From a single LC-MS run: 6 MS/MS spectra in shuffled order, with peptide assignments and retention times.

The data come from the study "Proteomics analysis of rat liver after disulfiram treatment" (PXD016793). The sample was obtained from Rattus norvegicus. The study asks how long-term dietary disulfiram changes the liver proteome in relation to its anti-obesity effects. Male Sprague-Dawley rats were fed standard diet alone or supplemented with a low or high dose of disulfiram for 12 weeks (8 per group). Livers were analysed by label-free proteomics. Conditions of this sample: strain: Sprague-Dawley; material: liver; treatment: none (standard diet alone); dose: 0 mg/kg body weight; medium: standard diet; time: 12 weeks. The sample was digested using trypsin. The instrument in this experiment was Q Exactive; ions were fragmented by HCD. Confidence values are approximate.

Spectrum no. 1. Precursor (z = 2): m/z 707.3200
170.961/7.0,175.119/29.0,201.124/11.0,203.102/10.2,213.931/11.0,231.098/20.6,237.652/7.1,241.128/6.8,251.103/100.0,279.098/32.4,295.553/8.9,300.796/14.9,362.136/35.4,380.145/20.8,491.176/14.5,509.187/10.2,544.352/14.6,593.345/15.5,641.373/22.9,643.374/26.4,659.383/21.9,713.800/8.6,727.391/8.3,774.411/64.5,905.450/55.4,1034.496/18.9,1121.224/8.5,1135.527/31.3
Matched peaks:
175.119,y1
203.102,internal TE-CO
231.098,internal TE
251.103,a2
279.098,b2
362.136,b3-H2O
380.145,b3
491.176,b4-H2O
509.187,b4
544.352,y4
641.373,y5-H2O
659.383,y5
774.411,y6
905.450,y7
1034.496,y8
1135.527,y9
Candidates, best first: {"DYTEMN[Deamidated]DLQKR": "high, 99%"}
Elution time: 50.1 minutes

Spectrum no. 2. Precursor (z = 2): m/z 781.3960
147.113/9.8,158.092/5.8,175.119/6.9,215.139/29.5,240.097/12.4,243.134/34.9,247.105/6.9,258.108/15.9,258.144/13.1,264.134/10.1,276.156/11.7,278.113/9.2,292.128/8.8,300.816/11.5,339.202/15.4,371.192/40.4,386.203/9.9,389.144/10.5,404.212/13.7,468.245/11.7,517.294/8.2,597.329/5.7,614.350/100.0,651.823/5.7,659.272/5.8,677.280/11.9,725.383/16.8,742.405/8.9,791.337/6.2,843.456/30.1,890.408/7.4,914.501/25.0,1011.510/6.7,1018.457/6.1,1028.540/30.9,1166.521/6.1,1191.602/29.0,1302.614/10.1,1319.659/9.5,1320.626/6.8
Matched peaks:
147.113,y1
215.139,a2
240.097,internal EQ-H2O
243.134,b2
258.108,internal EQ
258.144,y2-H2O
264.134,internal QY-CO
276.156,y2
278.113,internal YN
292.128,internal QY
339.202,internal QPL
371.192,b3
386.203,y3-H2O
404.212,y3
468.245,internal PLQQ[Deamidated]
517.294,y4
597.329,y5-NH3
614.350,y5
651.823,y11-NH3 2+
725.383,y6-NH3
742.405,y6
843.456,y7
914.501,y8
1011.510,y9-NH3
1028.540,y9
1191.602,y10
1302.614,y11-NH3
1319.659,y11
Candidates, best first: {"IEQYNATQPLQQ[Deamidated]K": "fairly high, 95%", "IEQYNATQPLQ[Deamidated]QK": "very low, 5%"}
Positional isomers that this scan does not fully resolve.
Elution time: 61.7 minutes

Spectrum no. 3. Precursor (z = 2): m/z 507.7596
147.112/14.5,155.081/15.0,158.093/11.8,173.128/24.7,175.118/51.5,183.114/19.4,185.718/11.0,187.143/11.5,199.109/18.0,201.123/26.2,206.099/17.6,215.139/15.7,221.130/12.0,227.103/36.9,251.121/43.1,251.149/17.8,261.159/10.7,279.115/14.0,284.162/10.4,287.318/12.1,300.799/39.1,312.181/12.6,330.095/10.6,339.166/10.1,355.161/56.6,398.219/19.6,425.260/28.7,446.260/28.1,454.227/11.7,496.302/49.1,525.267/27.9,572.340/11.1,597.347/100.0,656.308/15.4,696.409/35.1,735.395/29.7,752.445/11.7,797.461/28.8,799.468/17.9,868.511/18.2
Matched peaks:
158.093,y1-NH3
173.128,a2
175.118,y1
183.114,b2-H2O
201.123,b2
312.181,y2
425.260,y3
496.302,y4
597.347,y5
Candidates, best first: {"TVGC[Carbamidomethyl]TALHR": "high, 99%"}
Elution time: 120.7 minutes

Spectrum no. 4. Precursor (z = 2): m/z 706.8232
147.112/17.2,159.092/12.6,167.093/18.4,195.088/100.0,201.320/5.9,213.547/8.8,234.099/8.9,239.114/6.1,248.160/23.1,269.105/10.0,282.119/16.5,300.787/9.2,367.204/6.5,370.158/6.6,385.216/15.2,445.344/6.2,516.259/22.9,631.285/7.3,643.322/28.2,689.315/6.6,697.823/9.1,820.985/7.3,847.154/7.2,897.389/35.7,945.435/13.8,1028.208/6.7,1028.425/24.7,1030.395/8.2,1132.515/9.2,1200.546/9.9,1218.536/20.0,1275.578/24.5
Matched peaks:
147.112,y1
159.092,immonium W
167.093,a2
195.088,b2
239.114,internal HT
248.160,y2
269.105,internal MH
282.119,b3
367.204,y3-H2O
385.216,y3
516.259,y4
631.285,y5
697.823,prec-H2O 2+
897.389,b9
945.435,y9
1028.425,b10
1200.546,y11-H2O
1275.578,y12
Candidates, best first: {"HGSWGSGLDMHTK": "high, 99%"}
Elution time: 50.8 minutes

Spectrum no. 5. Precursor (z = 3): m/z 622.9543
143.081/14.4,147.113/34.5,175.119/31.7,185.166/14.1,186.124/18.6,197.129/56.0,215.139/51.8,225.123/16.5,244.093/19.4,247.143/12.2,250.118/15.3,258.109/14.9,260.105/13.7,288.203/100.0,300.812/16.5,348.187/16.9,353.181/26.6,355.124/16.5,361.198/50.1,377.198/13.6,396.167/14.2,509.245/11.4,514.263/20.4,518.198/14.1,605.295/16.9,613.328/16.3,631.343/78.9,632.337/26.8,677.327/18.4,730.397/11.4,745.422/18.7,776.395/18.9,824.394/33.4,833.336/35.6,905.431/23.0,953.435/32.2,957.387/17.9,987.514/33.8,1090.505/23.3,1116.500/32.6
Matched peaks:
147.113,y1
215.139,a2
225.123,b2-H2O
353.181,b3-H2O
377.198,y3
514.263,y4
613.328,y5
776.395,y6
905.431,y7
1090.505,y9
Candidates, best first: {"EIQENYGQEYVHTQ[Deamidated]K": "fairly high, 95%"}
Elution time: 59.0 minutes

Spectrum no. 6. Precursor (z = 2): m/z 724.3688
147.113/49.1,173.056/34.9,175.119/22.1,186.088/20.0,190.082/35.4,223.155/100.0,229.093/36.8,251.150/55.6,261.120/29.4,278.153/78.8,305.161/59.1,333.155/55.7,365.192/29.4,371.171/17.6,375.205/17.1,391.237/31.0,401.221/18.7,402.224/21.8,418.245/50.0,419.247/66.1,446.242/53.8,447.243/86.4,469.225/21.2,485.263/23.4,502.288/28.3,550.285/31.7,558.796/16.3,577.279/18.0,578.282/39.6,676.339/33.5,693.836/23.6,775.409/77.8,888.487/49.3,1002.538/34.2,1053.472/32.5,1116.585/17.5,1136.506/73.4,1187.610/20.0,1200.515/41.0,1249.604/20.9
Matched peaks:
173.056,y2-NH3
190.082,y2
261.120,y3
365.192,b4
550.285,b11-NH3 2+
558.796,b11 2+
577.279,b6
676.339,b7
775.409,b8
888.487,b9
1002.538,b10
1116.585,b11
1187.610,b12
Candidates, best first: {"VAGHPDVVINNAAGN": "high, 99%"}
Elution time: 60.4 minutes